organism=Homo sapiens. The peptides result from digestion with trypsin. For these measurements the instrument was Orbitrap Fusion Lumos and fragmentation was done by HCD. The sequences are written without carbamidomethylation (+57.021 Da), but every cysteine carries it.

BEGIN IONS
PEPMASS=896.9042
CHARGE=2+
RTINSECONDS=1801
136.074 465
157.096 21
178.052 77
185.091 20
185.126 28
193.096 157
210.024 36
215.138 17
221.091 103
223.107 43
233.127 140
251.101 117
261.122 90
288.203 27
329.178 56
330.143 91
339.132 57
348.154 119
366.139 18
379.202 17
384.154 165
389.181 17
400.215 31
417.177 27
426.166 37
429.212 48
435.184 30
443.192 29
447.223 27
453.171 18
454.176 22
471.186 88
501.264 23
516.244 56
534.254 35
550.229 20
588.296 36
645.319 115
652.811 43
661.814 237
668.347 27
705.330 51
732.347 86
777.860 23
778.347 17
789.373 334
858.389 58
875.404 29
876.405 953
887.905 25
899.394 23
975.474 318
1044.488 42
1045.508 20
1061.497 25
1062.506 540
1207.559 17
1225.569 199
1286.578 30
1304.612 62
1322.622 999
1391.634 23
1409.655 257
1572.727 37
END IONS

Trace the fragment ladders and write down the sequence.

The precursor at m/z 896.9042 with charge 2+ has a neutral mass of 1791.794 Da.

y series, C-terminal residue first, counted from water plus a proton (19.018):
y1 185.126: +166.108 = R(+10.01)
y3 329.178: +144.052 = possibly G + S (order not shown)
y4 400.215: +71.037 = A
y5 501.264: +101.049 = T
y6 588.296: +87.032 = S
y7 645.319: +57.023 = G
y8 732.347: +87.028 = S
y9 789.373: +57.026 = G
y10 876.405: +87.032 = S
y11 975.474: +99.069 = V
y12 1062.506: +87.032 = S
y13 1225.569: +163.063 = Y
y14 1322.622: +97.053 = P
y15 1409.655: +87.033 = S
y16 1572.727: +163.072 = Y
MH+ minus the last y ion: 220.07 = possibly G + Y (order not shown)

b series, N-terminal end first, starting from the mass of a proton (1.007):
b2 221.091: +220.084 = possibly G + Y (order not shown)
b3 384.154: +163.063 = Y
b4 471.186: +87.032 = S

Result: [220.084 Da]YSPYSVSGSGSTA[144.052 Da]R(+10), incomplete where a mass is shown.

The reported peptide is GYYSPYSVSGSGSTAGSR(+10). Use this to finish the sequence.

220.084 = GY (calculated 220.085)
144.052 = GS (calculated 144.053)
Its calculated mass is 1791.794 Da, and the precursor gives 1791.794.

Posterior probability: 0.99
Fragment annotation: 136.074 = Imm-Y | 157.096 = SP-CO internal | 185.091 = SP internal | 185.126 = y1 | 193.096 = a2 | 221.091 = b2 | 223.107 = YS-CO internal | 233.127 = PY-CO internal | 251.101 = YS internal | 261.122 = PY internal | 329.178 = y3 | 330.143 = YSP-H2O internal | 348.154 = YSP internal | 384.154 = b3 | 400.215 = y4 | 435.184 = SPYS internal | 443.192 = a4 | 447.223 = PYSV internal | 453.171 = b4-H2O | 471.186 = b4 | 501.264 = y5 | 534.254 = PYSVS internal | 550.229 = b5-H2O | 588.296 = y6 | 645.319 = y7 | 652.811 = y14-H2O^2 | 661.814 = y14^2 | 705.330 = y15^2 | 732.347 = y8 | 777.860 = y16-H2O^2 | 778.347 = y16-NH3^2 | 789.373 = y9 | 858.389 = y10-H2O | 876.405 = y10 | 887.905 = precursor-H2O^2 | 899.394 = b8-H2O | 975.474 = y11 | 1044.488 = y12-H2O | 1062.506 = y12 | 1207.559 = y13-H2O | 1225.569 = y13 | 1304.612 = y14-H2O | 1322.622 = y14 | 1391.634 = y15-H2O | 1409.655 = y15 | 1572.727 = y16